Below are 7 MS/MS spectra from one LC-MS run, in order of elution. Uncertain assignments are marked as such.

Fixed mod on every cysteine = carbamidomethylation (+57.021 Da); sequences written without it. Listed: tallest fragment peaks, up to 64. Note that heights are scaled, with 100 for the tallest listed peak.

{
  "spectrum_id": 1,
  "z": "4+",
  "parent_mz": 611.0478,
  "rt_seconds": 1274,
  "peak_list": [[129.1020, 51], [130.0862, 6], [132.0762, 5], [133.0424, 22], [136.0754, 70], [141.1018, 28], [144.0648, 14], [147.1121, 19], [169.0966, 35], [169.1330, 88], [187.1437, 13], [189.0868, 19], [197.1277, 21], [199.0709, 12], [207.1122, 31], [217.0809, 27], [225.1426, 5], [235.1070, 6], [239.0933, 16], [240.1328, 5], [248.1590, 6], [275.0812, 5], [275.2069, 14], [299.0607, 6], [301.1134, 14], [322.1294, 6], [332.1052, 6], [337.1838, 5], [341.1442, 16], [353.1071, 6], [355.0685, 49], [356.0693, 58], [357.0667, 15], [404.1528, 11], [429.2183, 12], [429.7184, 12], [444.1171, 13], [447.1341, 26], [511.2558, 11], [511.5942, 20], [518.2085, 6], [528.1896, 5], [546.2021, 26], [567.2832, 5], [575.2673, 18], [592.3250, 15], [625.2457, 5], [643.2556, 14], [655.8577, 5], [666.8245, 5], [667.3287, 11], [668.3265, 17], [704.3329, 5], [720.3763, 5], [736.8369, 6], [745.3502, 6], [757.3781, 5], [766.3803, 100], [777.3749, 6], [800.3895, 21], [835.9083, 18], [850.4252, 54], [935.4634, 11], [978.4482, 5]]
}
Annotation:
147.1121 → y1 +K
275.2069 → y2 +K
592.3250 → y5 +TSE
935.4634 → y8 +EVD
766.3803 → y14²⁺
511.2558 → y14³⁺
850.4252 → y16²⁺ +PA
567.2832 → y16³⁺
217.0809 → b2 +DT
332.1052 → b3 +D
447.1341 → b4 +D
546.2021 → b5 +V
643.2556 → b6 +P
129.1020 → y1-H2O
130.0862 → y1-NH3
757.3781 → y14-H2O²⁺
199.0709 → b2-H2O
528.1896 → b5-H2O
625.2457 → b6-H2O
189.0868 → a2
518.2085 → a5
240.1328 → internal APA
301.1134 → internal GDQ
337.1838 → internal PAPA
341.1442 → internal PAGD
511.5942 → y14³⁺ isotope
Candidates, best first:
  DTDDVPVPAPAGDQKEVDTSEKK, 99%
Calculated mass: 2440.1605 Da | Cleavages seen: 11 of 22 | Taxon: Homo sapiens

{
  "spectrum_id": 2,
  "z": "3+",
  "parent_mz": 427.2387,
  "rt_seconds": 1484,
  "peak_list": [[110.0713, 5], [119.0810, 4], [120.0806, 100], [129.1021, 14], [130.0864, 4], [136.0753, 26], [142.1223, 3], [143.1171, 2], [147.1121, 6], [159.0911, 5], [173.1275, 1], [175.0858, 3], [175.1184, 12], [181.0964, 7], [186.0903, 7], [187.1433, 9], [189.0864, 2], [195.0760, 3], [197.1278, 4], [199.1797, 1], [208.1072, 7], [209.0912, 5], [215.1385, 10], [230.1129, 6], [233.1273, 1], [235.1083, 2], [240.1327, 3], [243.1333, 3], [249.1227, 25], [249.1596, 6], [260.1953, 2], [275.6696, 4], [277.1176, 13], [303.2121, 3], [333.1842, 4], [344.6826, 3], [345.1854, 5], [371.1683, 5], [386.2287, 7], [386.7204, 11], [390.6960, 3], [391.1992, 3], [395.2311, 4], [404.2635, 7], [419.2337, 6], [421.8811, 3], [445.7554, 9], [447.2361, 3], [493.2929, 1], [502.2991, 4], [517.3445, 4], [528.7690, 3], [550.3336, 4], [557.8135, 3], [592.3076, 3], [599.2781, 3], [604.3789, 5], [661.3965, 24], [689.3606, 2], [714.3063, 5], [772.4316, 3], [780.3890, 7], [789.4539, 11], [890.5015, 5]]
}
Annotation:
175.1184 → y1 +R
303.2121 → y2 +K
404.2635 → y3 +T
517.3445 → y4 +I
604.3789 → y5 +S
661.3965 → y6 +G
789.4539 → y7 +Q
395.2311 → y7²⁺
890.5015 → y8 +T
445.7554 → y8²⁺
502.2991 → y9²⁺ +L
277.1176 → b2 +FE
772.4316 → y7-NH3
386.2287 → y7-H2O²⁺
386.7204 → y7-NH3²⁺
493.2929 → y9-H2O²⁺
557.8135 → y10-H2O²⁺
249.1227 → a2
187.1433 → internal LT-CO
197.1278 → internal LT-H2O
215.1385 → internal LT
230.1129 → internal TQ
243.1333 → internal EL
120.0806 → immonium F
Candidates, best first:
  FELTQGSITKR, 99%
Calculated mass: 1278.6932 Da | Cleavages seen: 9 of 10 | Taxon: Homo sapiens

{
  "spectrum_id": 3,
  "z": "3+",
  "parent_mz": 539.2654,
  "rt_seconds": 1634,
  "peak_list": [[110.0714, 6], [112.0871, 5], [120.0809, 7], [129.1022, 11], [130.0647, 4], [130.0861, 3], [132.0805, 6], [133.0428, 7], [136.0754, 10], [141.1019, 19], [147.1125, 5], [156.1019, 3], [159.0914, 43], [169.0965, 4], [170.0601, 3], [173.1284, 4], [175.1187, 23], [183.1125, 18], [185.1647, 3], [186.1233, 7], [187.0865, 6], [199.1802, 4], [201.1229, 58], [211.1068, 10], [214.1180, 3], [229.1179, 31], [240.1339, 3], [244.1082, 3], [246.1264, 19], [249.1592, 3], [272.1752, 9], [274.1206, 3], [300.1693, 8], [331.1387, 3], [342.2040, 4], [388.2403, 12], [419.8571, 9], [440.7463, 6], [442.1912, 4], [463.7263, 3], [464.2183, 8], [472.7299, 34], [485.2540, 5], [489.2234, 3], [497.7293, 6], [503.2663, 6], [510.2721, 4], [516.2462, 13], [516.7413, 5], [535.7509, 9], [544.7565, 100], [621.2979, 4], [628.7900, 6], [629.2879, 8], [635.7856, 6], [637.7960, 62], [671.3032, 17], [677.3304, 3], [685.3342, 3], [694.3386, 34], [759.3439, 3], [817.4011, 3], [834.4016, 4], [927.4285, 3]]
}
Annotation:
175.1187 → y1 +R
388.2403 → y3 +GR
503.2663 → y4 +D
472.7299 → y9²⁺
516.2462 → y10²⁺ +S
544.7565 → y11²⁺ +G
637.7960 → y12²⁺ +W
694.3386 → y13²⁺ +L
229.1179 → b2 +EV
342.2040 → b3 +L
485.2540 → y4-H2O
759.3439 → y7-NH3
927.4285 → y9-NH3
463.7263 → y9-H2O²⁺
464.2183 → y9-NH3²⁺
535.7509 → y11-H2O²⁺
628.7900 → y12-H2O²⁺
629.2879 → y12-NH3²⁺
685.3342 → y13-H2O²⁺
211.1068 → b2-H2O
510.2721 → b4-H2O
201.1229 → a2
141.1019 → internal PA-CO
169.0965 → internal PA
240.1339 → internal PAA
244.1082 → internal WG
272.1752 → internal LW-CO
300.1693 → internal LW
331.1387 → internal WGS
442.1912 → internal PAASD
112.0871 → immonium R-NH3
159.0914 → immonium W
Candidates, best first:
  EVLWGSPAASDDGRR, 99%
Calculated mass: 1614.7750 Da | Cleavages seen: 8 of 14 | Taxon: Homo sapiens

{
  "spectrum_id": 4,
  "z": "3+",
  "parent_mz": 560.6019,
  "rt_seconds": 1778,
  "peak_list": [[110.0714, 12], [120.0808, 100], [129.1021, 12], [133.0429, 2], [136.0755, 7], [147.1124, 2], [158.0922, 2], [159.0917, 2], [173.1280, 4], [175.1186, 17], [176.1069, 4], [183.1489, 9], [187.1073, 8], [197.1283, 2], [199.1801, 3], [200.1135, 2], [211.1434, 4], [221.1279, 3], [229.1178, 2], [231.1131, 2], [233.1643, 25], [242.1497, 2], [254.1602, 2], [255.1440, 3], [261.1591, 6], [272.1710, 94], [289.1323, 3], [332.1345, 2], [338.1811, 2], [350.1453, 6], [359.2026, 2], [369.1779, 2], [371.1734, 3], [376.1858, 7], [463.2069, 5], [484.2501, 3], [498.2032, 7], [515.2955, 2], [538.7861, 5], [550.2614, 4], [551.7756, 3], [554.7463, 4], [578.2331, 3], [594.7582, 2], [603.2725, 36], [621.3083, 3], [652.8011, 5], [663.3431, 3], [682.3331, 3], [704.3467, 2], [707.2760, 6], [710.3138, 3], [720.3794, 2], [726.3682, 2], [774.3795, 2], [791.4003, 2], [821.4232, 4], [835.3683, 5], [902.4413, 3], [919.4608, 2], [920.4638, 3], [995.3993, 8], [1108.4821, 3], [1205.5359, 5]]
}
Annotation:
175.1186 → y1 +R
463.2069 → y3 +CQ
578.2331 → y4 +D
707.2760 → y5 +E
835.3683 → y6 +K
995.3993 → y7 +C
498.2032 → y7²⁺
1108.4821 → y8 +L
554.7463 → y8²⁺
1205.5359 → y9 +P
603.2725 → y9²⁺
652.8011 → y10²⁺ +V
710.3138 → y11²⁺ +D
261.1591 → b2 +FL
376.1858 → b3 +D
158.0922 → y1-NH3
594.7582 → y9-NH3²⁺
233.1643 → a2
183.1489 → internal PL-CO
197.1283 → internal VP
211.1434 → internal PL
229.1178 → internal LD
289.1323 → internal CK
371.1734 → internal PLC
120.0808 → immonium F
133.0429 → immonium C(cam)
Candidates, best first:
  FLDVPLCKEDCQR, 99%
Calculated mass: 1678.7807 Da | Cleavages seen: 10 of 12 | Taxon: Homo sapiens

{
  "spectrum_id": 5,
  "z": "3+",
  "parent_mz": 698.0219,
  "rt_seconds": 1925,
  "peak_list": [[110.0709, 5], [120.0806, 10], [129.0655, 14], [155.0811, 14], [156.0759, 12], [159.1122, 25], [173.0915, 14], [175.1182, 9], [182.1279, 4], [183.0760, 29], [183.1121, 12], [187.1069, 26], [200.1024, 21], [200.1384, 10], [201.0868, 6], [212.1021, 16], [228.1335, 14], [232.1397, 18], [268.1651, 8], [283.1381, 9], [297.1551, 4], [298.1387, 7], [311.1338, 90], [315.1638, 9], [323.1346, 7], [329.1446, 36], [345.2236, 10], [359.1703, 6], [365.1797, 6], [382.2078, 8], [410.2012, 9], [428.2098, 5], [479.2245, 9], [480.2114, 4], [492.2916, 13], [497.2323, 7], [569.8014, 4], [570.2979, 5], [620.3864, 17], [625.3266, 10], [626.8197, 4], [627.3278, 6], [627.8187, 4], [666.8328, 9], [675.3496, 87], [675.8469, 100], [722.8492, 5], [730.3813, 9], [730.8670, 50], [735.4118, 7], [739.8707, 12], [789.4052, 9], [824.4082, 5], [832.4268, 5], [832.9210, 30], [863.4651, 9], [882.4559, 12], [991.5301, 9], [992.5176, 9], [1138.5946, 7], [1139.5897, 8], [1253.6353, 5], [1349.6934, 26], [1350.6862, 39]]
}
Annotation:
175.1182 → y1 +R
232.1397 → y2 +G
345.2236 → y3 +L
492.2916 → y4 +F
620.3864 → y5 +K
735.4118 → y6 +D
863.4651 → y7 +Q
991.5301 → y8 +Q
1138.5946 → y9 +F
569.8014 → y9²⁺
626.8197 → y10²⁺ +N
1349.6934 → y11 +P
675.3496 → y11²⁺
739.8707 → y12²⁺ +Q[+0.9840]
789.4052 → y13²⁺ +V
832.9210 → y14²⁺ +S
882.4559 → y15²⁺ +V
201.0868 → b2 +EA
329.1446 → b3 +Q
428.2098 → b4 +V
666.8328 → y11-NH3²⁺
730.8670 → y12-H2O²⁺
824.4082 → y14-NH3²⁺
183.0760 → b2-H2O
311.1338 → b3-H2O
410.2012 → b4-H2O
497.2323 → b5-H2O
173.0915 → a2
159.1122 → internal VS-CO
187.1069 → internal VS
200.1024 → internal AQ
200.1384 → internal QV-CO
212.1021 → internal PN
228.1335 → internal QV
297.1551 → internal QVS-H2O
315.1638 → internal QVS
359.1703 → internal PNF
120.0806 → immonium F
570.2979 → y9²⁺ isotope
675.8469 → y11²⁺ isotope
1139.5897 → y9 isotope
1350.6862 → y11 isotope
Candidates, best first:
  EAQVSVQ[+0.9840]PNFQQDKFLGR, 65%
  EAQVSVQPN[+0.9840]FQQDKFLGR, 30%
Taxon: Homo sapiens

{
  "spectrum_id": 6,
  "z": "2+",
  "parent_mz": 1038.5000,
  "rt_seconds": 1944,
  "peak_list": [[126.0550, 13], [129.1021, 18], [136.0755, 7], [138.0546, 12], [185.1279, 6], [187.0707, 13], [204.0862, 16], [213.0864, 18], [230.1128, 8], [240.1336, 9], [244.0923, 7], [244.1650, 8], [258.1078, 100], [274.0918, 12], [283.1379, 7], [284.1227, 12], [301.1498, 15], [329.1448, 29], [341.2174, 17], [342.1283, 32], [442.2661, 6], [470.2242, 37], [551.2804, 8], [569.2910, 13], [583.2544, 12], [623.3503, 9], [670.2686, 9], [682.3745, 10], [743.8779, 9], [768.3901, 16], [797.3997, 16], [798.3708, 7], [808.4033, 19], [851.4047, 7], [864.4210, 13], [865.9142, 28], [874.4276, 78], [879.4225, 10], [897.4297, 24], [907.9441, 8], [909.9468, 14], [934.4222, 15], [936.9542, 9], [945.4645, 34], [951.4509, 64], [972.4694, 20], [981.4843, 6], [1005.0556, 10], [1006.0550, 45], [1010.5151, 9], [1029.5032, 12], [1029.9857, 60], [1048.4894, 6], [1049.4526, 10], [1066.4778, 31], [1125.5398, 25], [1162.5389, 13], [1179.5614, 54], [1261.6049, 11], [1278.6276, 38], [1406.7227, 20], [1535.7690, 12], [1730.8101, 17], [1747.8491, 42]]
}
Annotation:
864.4210 → y7
951.4509 → y8 +S
1066.4778 → y9 +D
1179.5614 → y10 +L
1278.6276 → y11 +V
1406.7227 → y12 +K
1535.7690 → y13 +E
768.3901 → y13²⁺
1747.8491 → y15 +PD
874.4276 → y15²⁺
909.9468 → y16²⁺ +A
945.4645 → y17²⁺ +A
187.0707 → b2 +AD
258.1078 → b3 +A
329.1448 → b4 +A
670.2686 → b7 +PDE
897.4297 → b9 +KV
1010.5151 → b10 +L
1125.5398 → b11 +D
851.4047 → b16²⁺
907.9441 → b17²⁺ +I
972.4694 → b18²⁺ +E
244.0923 → y2-H2O
934.4222 → y8-NH3
1049.4526 → y9-NH3
1162.5389 → y10-NH3
1261.6049 → y11-NH3
1730.8101 → y15-NH3
865.9142 → y15-NH3²⁺
936.9542 → y17-NH3²⁺
879.4225 → b9-H2O
230.1128 → a3
301.1498 → a4
1029.9857 → parent-NH3²⁺
213.0864 → internal PD
240.1336 → internal AAP
284.1227 → internal APD
342.1283 → internal PDE
470.2242 → internal PDEK
569.2910 → internal PDEKV
682.3745 → internal PDEKVL
Candidates, best first:
  ADAAPDEKVLDSGFREIEN, 99%
Calculated mass: 2074.9807 Da | Cleavages seen: 13 of 18 | Taxon: Homo sapiens

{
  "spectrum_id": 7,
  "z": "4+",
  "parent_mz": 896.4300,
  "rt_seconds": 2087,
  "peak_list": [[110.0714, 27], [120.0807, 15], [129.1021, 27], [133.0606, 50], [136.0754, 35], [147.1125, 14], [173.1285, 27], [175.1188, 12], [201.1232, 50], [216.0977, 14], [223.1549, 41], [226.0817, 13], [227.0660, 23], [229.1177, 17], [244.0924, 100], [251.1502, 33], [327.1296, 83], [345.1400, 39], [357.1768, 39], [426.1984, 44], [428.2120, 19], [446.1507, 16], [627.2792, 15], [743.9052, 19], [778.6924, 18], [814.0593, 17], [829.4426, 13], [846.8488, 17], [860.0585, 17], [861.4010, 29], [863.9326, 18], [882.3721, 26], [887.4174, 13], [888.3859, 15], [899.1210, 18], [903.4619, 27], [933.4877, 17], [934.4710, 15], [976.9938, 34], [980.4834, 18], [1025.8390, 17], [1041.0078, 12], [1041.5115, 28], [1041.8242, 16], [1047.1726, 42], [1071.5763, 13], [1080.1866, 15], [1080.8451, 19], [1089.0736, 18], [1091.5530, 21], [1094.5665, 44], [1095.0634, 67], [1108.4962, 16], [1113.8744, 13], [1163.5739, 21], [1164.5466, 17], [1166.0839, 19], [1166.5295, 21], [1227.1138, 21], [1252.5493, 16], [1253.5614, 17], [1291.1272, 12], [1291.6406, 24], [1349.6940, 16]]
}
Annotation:
147.1125 → y1 +K
829.4426 → y8
1071.5763 → y10 +EI
1089.0736 → y20²⁺
1227.1138 → y22²⁺ +EM[+15.9949]
1291.1272 → y23²⁺ +Q
1047.1726 → y28³⁺
1080.1866 → y29³⁺ +V
1113.8744 → y30³⁺ +T
244.0924 → b2 +DQ
345.1400 → b3 +T
129.1021 → y1-H2O
226.0817 → b2-H2O
227.0660 → b2-NH3
327.1296 → b3-H2O
426.1984 → b4-H2O
216.0977 → a2
357.1768 → internal NEL
446.1507 → internal SDNE
136.0754 → immonium Y
Candidates, best first:
  DQTVSDNELQEM[+15.9949]SNQGSKYVNKEIQNAVNGVK, 90%
Calculated mass: 3581.6904 Da | Cleavages seen: 9 of 31 | Taxon: Homo sapiens

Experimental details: Species: Homo sapiens. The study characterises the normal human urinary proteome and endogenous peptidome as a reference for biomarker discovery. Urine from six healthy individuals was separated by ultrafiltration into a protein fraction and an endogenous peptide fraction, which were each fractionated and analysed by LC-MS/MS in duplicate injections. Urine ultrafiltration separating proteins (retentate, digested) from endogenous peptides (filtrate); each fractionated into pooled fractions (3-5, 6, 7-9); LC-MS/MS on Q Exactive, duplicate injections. Sample conditions: material: urine; clinical group: healthy; extract: protein fraction (ultrafiltration retentate, digested); fraction: fraction 6; method: LC-MS/MS, Q Exactive. Fragmentation was carried out by HCD.